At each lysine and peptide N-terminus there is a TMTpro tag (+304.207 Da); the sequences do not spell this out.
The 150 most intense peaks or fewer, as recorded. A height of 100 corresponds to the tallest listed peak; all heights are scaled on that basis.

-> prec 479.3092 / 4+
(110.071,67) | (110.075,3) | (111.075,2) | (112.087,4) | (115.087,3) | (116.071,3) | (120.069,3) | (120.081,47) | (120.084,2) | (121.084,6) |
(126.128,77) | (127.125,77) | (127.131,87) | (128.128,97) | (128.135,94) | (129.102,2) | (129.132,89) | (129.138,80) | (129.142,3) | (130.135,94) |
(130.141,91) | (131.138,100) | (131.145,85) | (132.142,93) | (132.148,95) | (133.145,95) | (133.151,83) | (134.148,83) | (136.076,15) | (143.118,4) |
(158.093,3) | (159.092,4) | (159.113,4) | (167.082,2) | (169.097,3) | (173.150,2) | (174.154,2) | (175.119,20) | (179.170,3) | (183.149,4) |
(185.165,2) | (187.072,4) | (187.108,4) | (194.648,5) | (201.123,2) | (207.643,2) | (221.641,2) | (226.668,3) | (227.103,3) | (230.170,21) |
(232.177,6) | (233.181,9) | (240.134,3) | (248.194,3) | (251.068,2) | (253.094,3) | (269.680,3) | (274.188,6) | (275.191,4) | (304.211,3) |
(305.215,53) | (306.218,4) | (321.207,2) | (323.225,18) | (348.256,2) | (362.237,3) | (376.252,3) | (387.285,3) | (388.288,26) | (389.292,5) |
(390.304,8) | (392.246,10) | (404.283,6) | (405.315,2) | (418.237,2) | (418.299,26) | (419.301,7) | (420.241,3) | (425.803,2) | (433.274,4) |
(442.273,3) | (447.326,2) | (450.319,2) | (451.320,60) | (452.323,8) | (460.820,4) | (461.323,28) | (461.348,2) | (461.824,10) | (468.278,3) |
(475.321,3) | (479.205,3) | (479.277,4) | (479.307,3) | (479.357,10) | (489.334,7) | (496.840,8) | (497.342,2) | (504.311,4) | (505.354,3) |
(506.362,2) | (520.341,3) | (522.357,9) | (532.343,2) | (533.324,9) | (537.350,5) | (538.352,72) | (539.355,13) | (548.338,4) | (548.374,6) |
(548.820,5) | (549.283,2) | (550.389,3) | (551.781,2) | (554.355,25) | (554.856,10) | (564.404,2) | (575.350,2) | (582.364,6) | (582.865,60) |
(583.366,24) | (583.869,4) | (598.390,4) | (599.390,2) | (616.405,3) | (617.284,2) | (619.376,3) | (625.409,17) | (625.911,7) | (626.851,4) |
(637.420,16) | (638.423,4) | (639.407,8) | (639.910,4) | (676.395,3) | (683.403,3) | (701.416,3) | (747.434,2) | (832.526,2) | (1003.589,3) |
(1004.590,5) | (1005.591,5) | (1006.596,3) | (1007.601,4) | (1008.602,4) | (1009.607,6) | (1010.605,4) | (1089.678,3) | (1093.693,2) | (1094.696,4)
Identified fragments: reporter ion = 131.138, reporter ion = 128.128, reporter ion = 133.145, reporter ion = 132.148, reporter ion = 128.135, reporter ion = 130.135, reporter ion = 132.142, reporter ion = 130.141, reporter ion = 129.132, reporter ion = 127.131, reporter ion = 131.145, reporter ion = 133.151, reporter ion = 134.148, reporter ion = 129.138, reporter ion = 126.128, reporter ion = 127.125, y(2) = 538.352, y(1) = 451.320, b(6)(2+) = 582.865, whole tag = 305.215, b(3)(2+) = 461.323, b(1) = 418.299, b(5)(2+) = 554.355, b(6)(2+)+i = 583.366, y(3) = 637.420, y(2)+i = 539.355, b(3)(2+)+i = 461.824, b(5)(2+)+i = 554.856, y(1)+i = 452.323, b(4)(2+) = 496.840, a(1) = 390.304, b(7)(2+) = 639.407, b(1)+i = 419.301, b(2) = 489.334, whole tag+i = 306.218, b(7)(2+)+i = 639.910, b(6)(2+)+2i = 583.869, y(3)+i = 638.423, int. KAD = 619.376, int. KADG = 676.395, reporter ion = 129.142, y(2)(2+) = 269.680, y(2)-H2O = 520.341, parent(4+) = 479.307, b(4)(2+)+i = 497.342
Proposed peptide: LAKADGIVSK
Est. probability: 0.99
Modifications: only the fixed ones
Monoisotopic mass: 1913.2131 Da
Precursor mass error: -2.8 ppm
Cleavages seen: 9 of 9
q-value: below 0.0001
Species: Homo sapiens

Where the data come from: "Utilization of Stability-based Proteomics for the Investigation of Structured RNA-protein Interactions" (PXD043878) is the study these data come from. Source species: Homo sapiens. Conditions of this sample: strain: LNCaP; material: nuclear lysate. Digestion protease: trypsin. Fragmentation was carried out by HCD, with Orbitrap Exploris 480 as the instrument.